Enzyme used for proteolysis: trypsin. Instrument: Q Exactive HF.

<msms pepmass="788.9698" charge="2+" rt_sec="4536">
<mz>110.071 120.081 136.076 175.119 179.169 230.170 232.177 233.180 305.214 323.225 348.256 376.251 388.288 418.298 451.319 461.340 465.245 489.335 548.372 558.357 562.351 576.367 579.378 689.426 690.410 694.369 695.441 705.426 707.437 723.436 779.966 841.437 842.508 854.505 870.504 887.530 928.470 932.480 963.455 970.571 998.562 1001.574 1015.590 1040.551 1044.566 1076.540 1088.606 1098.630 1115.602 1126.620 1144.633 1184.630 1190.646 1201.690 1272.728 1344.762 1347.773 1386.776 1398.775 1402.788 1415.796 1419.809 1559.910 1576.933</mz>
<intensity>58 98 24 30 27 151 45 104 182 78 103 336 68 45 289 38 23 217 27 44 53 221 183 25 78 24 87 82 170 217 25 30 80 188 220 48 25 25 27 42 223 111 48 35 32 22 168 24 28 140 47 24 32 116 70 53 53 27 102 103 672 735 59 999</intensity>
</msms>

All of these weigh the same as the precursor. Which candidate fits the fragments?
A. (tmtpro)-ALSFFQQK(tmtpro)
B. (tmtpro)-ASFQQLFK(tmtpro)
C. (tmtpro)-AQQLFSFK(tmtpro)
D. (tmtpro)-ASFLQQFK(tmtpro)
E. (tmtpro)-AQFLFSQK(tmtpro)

A, which is (tmtpro)-ALSFFQQK(tmtpro).

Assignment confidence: 99%
Marked peaks: F immonium at 120.081; intact tag at 305.214; a1 at 348.256; b1 at 376.251; y1 at 451.319; a2 at 461.340; b2 at 489.335; a3 at 548.372; b3-18 at 558.357; y2-17 at 562.351; b3 at 576.367; y2 at 579.378; y3-18 at 689.426; y3-17 at 690.410; a4 at 695.441; b4-18 at 705.426; y3 at 707.437; b4 at 723.436; parent-18^2+ at 779.966; a5 at 842.508; y4 at 854.505; b5 at 870.504; a6 at 970.571; b6 at 998.562; y5 at 1001.574; y6 at 1088.606; a7 at 1098.630; b7 at 1126.620; y7 at 1201.690; parent at 1576.933